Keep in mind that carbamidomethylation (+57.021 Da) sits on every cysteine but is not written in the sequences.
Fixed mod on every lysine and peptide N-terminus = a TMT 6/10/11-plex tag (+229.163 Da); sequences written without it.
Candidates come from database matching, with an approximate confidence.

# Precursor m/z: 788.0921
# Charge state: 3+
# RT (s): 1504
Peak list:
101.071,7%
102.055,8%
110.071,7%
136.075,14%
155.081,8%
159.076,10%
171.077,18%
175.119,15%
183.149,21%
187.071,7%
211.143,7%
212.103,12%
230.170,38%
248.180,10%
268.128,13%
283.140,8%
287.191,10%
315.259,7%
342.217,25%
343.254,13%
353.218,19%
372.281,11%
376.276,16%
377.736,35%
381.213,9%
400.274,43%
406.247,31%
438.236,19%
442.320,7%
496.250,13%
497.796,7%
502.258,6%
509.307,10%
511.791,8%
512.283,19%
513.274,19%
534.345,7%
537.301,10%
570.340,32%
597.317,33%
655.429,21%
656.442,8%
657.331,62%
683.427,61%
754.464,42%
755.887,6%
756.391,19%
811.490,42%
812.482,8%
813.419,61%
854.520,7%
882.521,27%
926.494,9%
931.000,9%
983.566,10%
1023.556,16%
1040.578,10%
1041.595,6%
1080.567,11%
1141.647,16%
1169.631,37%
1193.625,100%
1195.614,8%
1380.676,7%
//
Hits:
1. GLP(ox)GIAGATGEP(ox)GPLGVSGPP(ox)GAR (0.70)
Peaks accounted for: 1193.625 = y13, 657.331 = y7, 683.427 = b5, 813.419 = y9, 400.274 = b2, 811.490 = b7, 754.464 = b6, 230.170 = cleaved tag, 1169.631 = b11, 597.317 = y13++, 570.340 = b4, 882.521 = b8, 183.149 = int PL-CO, 655.429 = a5, 512.283 = y11++, 756.391 = y8, 438.236 = int P(ox)GPLG, 513.274 = y5, 171.077 = int P(ox)G, 1023.556 = y11, 175.119 = y1, 496.250 = y5-NH3, 268.128 = int P(ox)GP, 372.281 = a2, 1080.567 = y12, 537.301 = int P(ox)GPLGV, 983.566 = b9, 1040.578 = b10, 287.191 = b1, 159.076 = int TG, 381.213 = int P(ox)GPL, 926.494 = y10, 155.081 = int GP, 102.055 = imm. E, 211.143 = int PL, 187.071 = int GE

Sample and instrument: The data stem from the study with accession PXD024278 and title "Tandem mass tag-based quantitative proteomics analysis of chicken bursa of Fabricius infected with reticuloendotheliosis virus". The sample was prepared from Gallus gallus. Sample conditions: strain: specific-pathogen-free chicken; material: bursa of Fabricius; fraction: 8. Proteolytic enzyme: trypsin. Peptides were fragmented with HCD and the spectra were recorded on Q Exactive Plus.